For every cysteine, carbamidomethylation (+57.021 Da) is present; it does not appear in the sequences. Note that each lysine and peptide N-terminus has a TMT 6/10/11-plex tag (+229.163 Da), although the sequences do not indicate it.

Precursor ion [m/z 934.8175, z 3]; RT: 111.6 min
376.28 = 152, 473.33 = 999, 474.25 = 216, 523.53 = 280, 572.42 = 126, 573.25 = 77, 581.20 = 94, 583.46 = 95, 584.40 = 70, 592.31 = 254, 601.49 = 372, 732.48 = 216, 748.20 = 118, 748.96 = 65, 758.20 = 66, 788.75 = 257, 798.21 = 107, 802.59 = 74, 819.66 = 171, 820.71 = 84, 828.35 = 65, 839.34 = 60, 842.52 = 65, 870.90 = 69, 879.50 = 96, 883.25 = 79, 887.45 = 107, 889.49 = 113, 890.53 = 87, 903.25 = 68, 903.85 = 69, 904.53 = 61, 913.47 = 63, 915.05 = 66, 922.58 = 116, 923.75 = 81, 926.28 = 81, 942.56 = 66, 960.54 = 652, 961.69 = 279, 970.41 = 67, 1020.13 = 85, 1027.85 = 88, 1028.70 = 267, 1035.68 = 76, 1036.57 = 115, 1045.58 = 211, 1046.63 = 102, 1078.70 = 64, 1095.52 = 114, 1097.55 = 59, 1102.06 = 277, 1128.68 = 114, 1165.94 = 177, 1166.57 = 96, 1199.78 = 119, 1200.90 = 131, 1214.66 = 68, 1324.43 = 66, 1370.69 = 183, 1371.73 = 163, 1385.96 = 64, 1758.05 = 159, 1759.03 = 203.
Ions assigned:
376.28 → y1
473.33 → y2
474.25 → y2 13C
523.53 → y7++
583.46 → y3-H2O
592.31 → b4
601.49 → y3
758.20 → b14++
819.66 → y5
820.71 → y5 13C
879.50 → b16++
889.49 → b7
942.56 → b8-H2O
960.54 → b8
961.69 → b8 13C
1045.58 → y7
1046.63 → y7 13C
1128.68 → b10
1165.94 → b21++
1199.78 → b11
1385.96 → b13
1758.05 → b16
1759.03 → b16 13C
Interpretation: SFGAPVTAPAAGEEENPEAFQPK (99%)
Precursor error: +1.0 ppm
Matched intensity: 54%
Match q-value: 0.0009
Taxon: Paratrimastix pyriformis
Observed mass: 2801.431 Da
Cleavage: one end was not made by the enzyme

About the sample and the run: Sample species: Paratrimastix pyriformis. Experimental condition: material: cells; tmt channels: differential centrifugation subcellular fractions (LOPIT). Protein cleavage by trypsin. Instrument and fragmentation method: Orbitrap Fusion, CID. Low-resolution MS/MS; allow 0.5 m/z on fragment masses.